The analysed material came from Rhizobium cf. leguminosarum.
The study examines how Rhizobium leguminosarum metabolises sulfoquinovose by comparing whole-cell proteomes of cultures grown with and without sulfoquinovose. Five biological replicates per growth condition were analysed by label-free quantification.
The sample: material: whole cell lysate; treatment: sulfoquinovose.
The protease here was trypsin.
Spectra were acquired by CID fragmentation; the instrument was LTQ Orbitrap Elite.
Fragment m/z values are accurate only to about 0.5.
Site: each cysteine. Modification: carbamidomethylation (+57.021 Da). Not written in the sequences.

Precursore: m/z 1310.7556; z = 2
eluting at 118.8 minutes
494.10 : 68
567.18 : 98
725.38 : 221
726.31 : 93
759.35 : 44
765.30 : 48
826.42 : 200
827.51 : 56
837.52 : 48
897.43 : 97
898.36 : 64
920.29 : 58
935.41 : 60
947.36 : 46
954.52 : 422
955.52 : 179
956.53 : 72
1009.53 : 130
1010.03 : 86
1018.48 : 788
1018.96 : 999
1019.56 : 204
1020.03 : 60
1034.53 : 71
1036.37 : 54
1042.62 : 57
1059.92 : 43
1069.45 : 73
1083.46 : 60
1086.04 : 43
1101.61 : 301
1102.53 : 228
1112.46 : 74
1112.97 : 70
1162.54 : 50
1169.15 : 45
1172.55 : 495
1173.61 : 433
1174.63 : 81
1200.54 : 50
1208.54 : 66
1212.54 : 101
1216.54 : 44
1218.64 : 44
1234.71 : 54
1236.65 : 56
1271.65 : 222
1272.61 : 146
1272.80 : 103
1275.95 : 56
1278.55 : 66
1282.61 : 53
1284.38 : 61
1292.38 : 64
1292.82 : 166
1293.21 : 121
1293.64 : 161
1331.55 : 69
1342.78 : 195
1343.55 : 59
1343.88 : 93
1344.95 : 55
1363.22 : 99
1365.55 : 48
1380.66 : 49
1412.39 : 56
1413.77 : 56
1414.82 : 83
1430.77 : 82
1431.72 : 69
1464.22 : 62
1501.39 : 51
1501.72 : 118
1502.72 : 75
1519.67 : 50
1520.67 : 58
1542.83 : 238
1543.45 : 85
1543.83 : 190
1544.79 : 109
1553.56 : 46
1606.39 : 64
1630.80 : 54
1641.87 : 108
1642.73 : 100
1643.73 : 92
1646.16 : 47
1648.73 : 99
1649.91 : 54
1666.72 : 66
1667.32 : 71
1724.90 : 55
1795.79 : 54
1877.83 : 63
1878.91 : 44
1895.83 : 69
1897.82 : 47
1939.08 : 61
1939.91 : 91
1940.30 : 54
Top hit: LGIISTPPSLVEAAVAFGATPIQVLR
Conf.: uncertain, 50%
Other candidates: LGIISTPPSLVEAAVAFGATPLQVLR, uncertain, 50%
I/L variants: identical fragment masses.
Precursor neutral mass: 2619.497 Da
Matched peaks (best match): y6 (725.38) | y7 +T (826.42) | y8 +A (897.43) | y9 +G (954.52) | y10 +F (1101.61) | y11 +A (1172.55) | y12 +V (1271.65) | y13 +A (1342.78) | y14 +A (1413.77) | y15 +E (1542.83) | y16 +V (1641.87) | y19 +PSL (1939.08) | y20++ +P (1018.96) | y23++ +IST (1169.15) | b13 (1278.55) | b16 +AVA (1519.67) | y20-H2O++ (1009.53) | b6-H2O (567.18) | b15-H2O (1430.77) | b16-H2O (1501.72) | y6 iso1 (726.31) | y7 iso1 (827.51) | y8 iso1 (898.36) | y9 iso1 (955.52) | y10 iso1 (1102.53) | y11 iso1 (1173.61) | y12 iso1 (1272.61) | b15-H2O iso1 (1431.72) | b16-H2O iso1 (1502.72) | b16 iso1 (1520.67) | y16 iso1 (1642.73) | y19 iso1 (1939.91)